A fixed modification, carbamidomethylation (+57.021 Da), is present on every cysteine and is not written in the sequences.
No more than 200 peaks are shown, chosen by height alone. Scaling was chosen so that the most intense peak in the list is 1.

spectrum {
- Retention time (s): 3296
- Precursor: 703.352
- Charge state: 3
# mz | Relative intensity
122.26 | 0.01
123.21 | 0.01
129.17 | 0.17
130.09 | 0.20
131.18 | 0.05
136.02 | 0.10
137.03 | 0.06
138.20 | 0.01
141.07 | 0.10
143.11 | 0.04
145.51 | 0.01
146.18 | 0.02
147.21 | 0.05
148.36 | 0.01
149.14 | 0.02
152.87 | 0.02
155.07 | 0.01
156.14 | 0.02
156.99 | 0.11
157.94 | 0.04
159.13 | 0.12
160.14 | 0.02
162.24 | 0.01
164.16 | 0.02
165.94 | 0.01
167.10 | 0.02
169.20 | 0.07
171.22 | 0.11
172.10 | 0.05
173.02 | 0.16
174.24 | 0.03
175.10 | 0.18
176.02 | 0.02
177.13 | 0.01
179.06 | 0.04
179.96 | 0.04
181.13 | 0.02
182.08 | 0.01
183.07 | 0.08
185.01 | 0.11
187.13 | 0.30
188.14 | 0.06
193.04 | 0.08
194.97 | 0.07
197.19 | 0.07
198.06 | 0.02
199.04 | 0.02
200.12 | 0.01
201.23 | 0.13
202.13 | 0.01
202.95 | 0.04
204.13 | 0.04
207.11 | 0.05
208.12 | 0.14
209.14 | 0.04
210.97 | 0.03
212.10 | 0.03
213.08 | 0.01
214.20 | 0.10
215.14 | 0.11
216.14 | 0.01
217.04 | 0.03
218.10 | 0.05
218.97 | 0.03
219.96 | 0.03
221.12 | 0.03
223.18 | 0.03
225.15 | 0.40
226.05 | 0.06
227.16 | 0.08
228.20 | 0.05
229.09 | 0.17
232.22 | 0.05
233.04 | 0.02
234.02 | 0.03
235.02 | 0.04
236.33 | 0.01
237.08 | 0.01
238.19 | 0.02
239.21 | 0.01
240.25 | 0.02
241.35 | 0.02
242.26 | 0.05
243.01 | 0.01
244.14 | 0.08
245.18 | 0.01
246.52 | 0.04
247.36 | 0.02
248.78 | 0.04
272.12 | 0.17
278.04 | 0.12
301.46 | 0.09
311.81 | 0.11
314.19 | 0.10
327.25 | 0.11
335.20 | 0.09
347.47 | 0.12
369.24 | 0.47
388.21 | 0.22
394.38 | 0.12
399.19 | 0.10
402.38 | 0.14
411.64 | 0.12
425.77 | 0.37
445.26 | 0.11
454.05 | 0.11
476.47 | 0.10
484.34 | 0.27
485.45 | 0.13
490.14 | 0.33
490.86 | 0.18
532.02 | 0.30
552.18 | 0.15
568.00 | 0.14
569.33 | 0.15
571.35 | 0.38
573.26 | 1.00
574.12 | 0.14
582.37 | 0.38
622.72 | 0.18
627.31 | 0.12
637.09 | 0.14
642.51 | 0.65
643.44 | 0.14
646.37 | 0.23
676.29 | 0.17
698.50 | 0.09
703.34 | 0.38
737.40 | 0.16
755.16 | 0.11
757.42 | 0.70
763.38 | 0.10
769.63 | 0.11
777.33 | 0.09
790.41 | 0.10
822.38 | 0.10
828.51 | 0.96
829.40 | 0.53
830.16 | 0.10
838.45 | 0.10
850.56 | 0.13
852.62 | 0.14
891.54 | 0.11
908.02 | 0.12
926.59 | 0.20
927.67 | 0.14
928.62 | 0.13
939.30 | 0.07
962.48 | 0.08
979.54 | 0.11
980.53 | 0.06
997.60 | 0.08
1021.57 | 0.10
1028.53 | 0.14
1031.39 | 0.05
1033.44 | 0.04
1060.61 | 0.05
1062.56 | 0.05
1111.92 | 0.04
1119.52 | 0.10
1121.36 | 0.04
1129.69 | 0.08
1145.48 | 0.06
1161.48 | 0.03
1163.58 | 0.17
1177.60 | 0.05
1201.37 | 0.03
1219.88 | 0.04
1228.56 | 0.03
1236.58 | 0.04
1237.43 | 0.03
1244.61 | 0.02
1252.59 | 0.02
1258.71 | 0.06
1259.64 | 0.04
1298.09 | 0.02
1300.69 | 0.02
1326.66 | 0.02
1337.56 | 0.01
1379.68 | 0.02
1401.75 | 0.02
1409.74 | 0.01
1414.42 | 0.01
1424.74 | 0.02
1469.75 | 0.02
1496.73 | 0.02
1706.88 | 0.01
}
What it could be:
- SHYPHDIETTVADASPLVR	high, 99%
PTMs: none
Calculated mass: 2107.0334 Da
Explained intensity: 39%
Cleavages seen: 13 of 18
Taxon: Mycolicibacterium smegmatis
Assigned peaks:
136.02,immonium Y
175.10,y1
197.19,a2
207.11,b2-H2O
225.15,b2
311.81,b5²⁺
369.24,b6²⁺ or y3-H2O
388.21,b3
425.77,b7²⁺
484.34,y4
532.02,b9-H2O²⁺
571.35,y5
582.37,b10-H2O²⁺
642.51,y6
643.44,y6 13C
676.29,b12²⁺
737.40,b6
757.42,y7
769.63,b14²⁺
828.51,y8
829.40,y8 13C
850.56,b7
979.54,b8
980.53,b8 13C
1028.53,y10
1129.69,y11
1163.58,b10-H2O
1258.71,y12
1259.64,y12 13C

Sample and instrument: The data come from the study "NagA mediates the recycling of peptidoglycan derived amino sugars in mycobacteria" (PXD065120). Organism: Mycolicibacterium smegmatis. Recorded for this sample: material: whole cells; medium: Middlebrook 7H9; time: mid-exponential phase (OD600 0.8); genotype: nagA deletion mutant. Proteolysis: trypsin. The instrument was Orbitrap Fusion. Fragment masses are of low resolution, good to about 0.5 m/z.